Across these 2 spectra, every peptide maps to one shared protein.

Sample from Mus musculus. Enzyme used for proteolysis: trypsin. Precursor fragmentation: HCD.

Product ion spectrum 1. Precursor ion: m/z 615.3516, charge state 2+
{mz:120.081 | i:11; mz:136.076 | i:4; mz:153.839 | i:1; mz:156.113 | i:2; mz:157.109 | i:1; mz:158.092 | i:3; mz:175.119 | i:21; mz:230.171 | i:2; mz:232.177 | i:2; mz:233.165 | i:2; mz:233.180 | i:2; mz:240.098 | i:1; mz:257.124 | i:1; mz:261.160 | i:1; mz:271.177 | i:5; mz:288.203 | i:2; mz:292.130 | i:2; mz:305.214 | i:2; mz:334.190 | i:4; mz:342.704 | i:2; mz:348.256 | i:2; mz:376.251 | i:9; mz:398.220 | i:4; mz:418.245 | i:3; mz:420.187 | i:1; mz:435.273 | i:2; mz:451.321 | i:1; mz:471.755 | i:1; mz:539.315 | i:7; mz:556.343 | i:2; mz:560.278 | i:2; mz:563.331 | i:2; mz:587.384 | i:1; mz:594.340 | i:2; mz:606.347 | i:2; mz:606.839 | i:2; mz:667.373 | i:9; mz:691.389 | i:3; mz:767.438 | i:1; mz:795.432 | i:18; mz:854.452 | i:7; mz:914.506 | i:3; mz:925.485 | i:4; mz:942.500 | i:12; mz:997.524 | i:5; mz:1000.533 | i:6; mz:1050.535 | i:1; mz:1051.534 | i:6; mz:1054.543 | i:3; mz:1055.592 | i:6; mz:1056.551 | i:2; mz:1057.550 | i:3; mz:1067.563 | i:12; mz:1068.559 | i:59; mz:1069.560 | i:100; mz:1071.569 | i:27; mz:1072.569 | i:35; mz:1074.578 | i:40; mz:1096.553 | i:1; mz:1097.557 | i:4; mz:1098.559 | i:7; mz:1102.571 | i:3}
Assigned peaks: 120.081 imm F, 136.076 imm Y, 157.109 y1-H2O, 158.092 y1-NH3, 175.119 y1, 271.177 y2-NH3, 288.203 y2, 305.214 cleaved tag, 348.256 a1, 376.251 b1, 418.245 y3-NH3, 420.187 int YQQ, 435.273 y3, 539.315 b2, 563.331 y4, 606.347 p-H2O++, 606.839 p-NH3++, 667.373 b3, 691.389 y5, 767.438 a4, 795.432 b4, 854.452 y6, 914.506 a5, 942.500 b5, 1055.592 b6
Candidates, best first: {"(tmtpro)-AYQQFLR": "confident"}

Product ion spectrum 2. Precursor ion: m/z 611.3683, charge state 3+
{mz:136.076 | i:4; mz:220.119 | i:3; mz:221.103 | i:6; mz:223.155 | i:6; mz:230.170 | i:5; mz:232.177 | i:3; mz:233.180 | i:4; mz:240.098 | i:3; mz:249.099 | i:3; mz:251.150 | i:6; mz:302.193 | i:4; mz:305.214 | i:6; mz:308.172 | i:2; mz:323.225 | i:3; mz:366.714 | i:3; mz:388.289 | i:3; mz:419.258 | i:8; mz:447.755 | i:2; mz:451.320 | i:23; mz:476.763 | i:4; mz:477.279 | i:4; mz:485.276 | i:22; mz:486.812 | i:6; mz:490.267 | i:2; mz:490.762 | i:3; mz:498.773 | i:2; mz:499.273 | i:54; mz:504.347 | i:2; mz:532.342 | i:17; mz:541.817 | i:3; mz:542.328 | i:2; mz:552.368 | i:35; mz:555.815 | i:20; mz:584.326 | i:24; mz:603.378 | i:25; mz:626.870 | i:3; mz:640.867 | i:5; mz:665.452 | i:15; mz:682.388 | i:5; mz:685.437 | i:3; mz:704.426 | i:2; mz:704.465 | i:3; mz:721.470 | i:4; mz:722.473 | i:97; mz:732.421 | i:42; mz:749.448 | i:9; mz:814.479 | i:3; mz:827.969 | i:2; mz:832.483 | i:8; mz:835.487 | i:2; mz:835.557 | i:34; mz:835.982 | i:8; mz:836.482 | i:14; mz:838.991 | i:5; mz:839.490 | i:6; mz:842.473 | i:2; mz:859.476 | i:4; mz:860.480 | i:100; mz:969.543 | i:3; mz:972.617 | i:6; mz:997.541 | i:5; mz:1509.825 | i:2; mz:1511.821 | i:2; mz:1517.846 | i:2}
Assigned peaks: 223.155 int HL-CO, 251.150 int HL, 305.214 cleaved tag, 308.172 int HLG, 419.258 b1, 451.320 y1, 486.812 y6++, 490.267 b6-H2O++, 490.762 b6-NH3++, 499.273 b6++, 504.347 a2, 532.342 b2, 542.328 y7-NH3++, 552.368 y2, 555.815 b7++, 584.326 b8++, 603.378 b3, 640.867 b9++, 665.452 y3, 682.388 b10-H2O++, 704.426 a4, 704.465 y4-H2O, 722.473 y4, 732.421 b4, 832.483 a5, 835.557 y5, 842.473 b5-H2O, 860.480 b5, 969.543 a6, 972.617 y6, 997.541 b6
Candidates, best first: {"(tmtpro)-NLAEQHLGLTK(tmtpro)": "confident"}

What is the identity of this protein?
Spectrin beta chain, non-erythrocytic 1 (Sptbn1, Q62261).